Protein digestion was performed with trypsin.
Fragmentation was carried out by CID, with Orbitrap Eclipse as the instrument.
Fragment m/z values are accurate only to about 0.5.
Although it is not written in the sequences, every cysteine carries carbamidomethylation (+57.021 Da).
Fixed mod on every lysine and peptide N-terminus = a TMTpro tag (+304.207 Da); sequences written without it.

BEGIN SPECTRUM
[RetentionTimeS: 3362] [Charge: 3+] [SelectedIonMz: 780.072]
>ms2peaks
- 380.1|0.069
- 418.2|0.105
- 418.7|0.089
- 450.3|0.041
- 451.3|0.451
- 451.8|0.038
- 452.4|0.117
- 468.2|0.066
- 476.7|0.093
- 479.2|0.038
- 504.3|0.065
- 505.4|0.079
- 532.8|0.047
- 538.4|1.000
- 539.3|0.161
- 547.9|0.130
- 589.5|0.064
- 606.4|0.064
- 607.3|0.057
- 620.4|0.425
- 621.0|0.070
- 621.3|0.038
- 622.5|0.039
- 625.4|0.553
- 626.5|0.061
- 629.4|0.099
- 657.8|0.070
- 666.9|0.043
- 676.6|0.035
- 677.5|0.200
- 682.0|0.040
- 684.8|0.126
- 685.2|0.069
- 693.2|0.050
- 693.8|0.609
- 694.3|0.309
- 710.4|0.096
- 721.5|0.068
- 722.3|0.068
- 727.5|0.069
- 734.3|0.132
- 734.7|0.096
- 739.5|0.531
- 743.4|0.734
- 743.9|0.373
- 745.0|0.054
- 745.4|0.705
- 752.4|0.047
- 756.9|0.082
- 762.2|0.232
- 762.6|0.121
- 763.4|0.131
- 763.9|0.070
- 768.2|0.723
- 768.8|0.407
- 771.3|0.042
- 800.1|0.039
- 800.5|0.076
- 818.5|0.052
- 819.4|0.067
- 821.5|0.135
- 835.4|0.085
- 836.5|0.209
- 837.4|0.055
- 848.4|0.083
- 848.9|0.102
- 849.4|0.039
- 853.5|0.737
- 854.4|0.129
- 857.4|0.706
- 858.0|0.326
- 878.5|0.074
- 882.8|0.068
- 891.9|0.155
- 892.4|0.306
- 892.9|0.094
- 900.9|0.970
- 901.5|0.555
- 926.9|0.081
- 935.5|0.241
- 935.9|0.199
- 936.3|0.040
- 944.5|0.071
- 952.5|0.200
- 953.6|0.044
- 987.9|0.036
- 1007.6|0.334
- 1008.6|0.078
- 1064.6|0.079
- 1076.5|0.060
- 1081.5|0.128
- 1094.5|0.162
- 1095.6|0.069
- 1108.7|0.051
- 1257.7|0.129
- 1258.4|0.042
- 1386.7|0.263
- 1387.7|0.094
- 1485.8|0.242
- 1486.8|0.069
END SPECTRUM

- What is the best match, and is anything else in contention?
  1. LSTAGSGESYEVNNSSK 99%

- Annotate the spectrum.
  451.3 = y1, 538.4 = y2, 625.4 = y3, 739.5 = y4, 853.5 = y5, 952.5 = y6, 1081.5 = y7, 505.4 = b2, 606.4 = b3, 677.5 = b4, 821.5 = b6, 878.5 = b7, 1007.6 = b8, 504.3 = b8++, 1094.5 = b9, 547.9 = b9++, 1257.7 = b10, 629.4 = b10++, 1386.7 = b11, 693.8 = b11++, 1485.8 = b12, 743.4 = b12++, 800.5 = b13++, 857.4 = b14++, 900.9 = b15++, 944.5 = b16++, 721.5 = y4-H2O, 835.4 = y5-H2O, 836.5 = y5-NH3, 1064.6 = y7-NH3, 620.4 = b10-H2O++, 684.8 = b11-H2O++, 848.4 = b14-H2O++, 418.2 = b1 or y5-H2O++, 734.3 = b5 or b12-H2O++, 935.5 = b16-H2O++ or y6-NH3, 539.3 = y2 isotope, 626.5 = y3 isotope, 837.4 = y5-NH3 isotope, 854.4 = y5 isotope, 953.6 = y6 isotope, 1008.6 = b8 isotope, 1095.6 = b9 isotope, 1387.7 = b11 isotope, 1486.8 = b12 isotope

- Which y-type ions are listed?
  y1, y2, y3, y4, y5, y6 and y7.

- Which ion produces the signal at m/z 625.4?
  The signal at m/z 625.4 corresponds to y3, namely the last 3 residues (SSK), charge 1+.

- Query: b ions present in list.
  b2, b3, b4, b6, b7, b8, b9, b10, b11, b12, b13, b14, b15 and b16.